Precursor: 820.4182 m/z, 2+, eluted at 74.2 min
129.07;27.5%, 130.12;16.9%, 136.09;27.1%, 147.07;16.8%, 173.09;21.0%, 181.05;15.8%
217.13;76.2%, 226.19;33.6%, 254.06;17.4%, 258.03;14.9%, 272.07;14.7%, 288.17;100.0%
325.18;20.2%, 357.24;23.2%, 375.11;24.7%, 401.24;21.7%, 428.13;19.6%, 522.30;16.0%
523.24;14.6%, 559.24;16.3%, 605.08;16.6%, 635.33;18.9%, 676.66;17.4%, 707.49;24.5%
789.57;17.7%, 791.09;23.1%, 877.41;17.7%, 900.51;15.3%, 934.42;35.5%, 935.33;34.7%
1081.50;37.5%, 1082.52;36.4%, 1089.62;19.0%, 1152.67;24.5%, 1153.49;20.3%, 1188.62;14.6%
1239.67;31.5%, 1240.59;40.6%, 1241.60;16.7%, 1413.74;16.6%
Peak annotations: 147.07 = y_1; 375.11 = y_3; 522.30 = y_4; 635.33 = y_5; 1081.50 = y_10; 1152.67 = y_11; 1239.67 = y_12; 217.13 = b_2; 288.17 = b_3; 401.24 = b_4; 559.24 = b_6; 129.07 = y_1-H2O; 357.24 = y_3-H2O; 877.41 = b_9 or y_8; 934.42 = y_9 or b_10; 1153.49 = y_11 13C
Suggested sequence: SEALSAFGNGALFVEK
Match confidence: almost certain
Also possible: none
PTMs: none
Elemental formula: C74H114N18O24
Explained intensity: 50%
Cleavages seen: 9 of 15
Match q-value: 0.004
Precursor neutral mass: 1638.822 Da
Cleavage: one end was not made by the enzyme
Order not shown by the fragments: S1-E2, F7-A11, V14-E15

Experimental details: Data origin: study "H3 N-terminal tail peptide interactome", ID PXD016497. Species sampled: Xenopus laevis. The sample: material: egg extract; extract: biotinylated H3.3 N-terminal tail peptide pull-down, streptavidin beads. Proteolysis: trypsin. Mass spectrometer: Orbitrap Fusion. Fragmentation method: HCD. Fragments were measured at unit resolution, so match them within 0.5 m/z.